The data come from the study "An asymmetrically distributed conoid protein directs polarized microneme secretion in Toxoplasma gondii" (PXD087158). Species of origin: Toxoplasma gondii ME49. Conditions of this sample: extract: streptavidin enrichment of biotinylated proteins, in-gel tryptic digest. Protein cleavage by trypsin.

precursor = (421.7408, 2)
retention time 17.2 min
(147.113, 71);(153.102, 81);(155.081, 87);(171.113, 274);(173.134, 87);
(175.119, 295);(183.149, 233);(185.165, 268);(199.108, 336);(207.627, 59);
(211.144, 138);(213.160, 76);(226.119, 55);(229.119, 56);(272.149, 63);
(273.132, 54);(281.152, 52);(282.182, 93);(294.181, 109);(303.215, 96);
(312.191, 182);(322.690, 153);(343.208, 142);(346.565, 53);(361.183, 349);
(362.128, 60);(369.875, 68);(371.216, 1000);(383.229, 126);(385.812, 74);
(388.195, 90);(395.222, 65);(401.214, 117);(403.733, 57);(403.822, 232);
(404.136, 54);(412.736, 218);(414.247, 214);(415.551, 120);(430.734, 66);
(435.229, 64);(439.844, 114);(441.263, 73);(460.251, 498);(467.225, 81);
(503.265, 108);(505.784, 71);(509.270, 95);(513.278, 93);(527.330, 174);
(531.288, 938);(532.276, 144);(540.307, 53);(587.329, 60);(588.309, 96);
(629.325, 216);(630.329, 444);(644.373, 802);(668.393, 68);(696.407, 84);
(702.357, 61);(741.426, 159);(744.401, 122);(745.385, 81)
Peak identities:
y1 +R 175.12
y3 +GE 361.18
y4 +V 460.25
y5 +A 531.29
y6 +L 644.37
y6++ 322.69
y7 +P 741.43
y7++ 371.22
b2 +TP 199.11
b3 +L 312.19
b4 +A 383.23
y5-H2O 513.28
b3-H2O 294.18
a2 171.11
prec-H2O++ 412.74
int(PL-CO) 183.15
int(PL) 211.14
int(PLA) 282.18
Peptide call: TPLAVGER
Posterior probability: 99%
Also possible: none
Formula: C36H63N11O12 | Monoisotopic mass: 841.4658 Da | Precursor error: +1.5 ppm | Matched intensity: 56% | Protein match: WD domain, G-beta repeat-containing protein (TGME49_240850, A0A125YLA2) | Protein positions: 212-219 | Organism: Toxoplasma gondii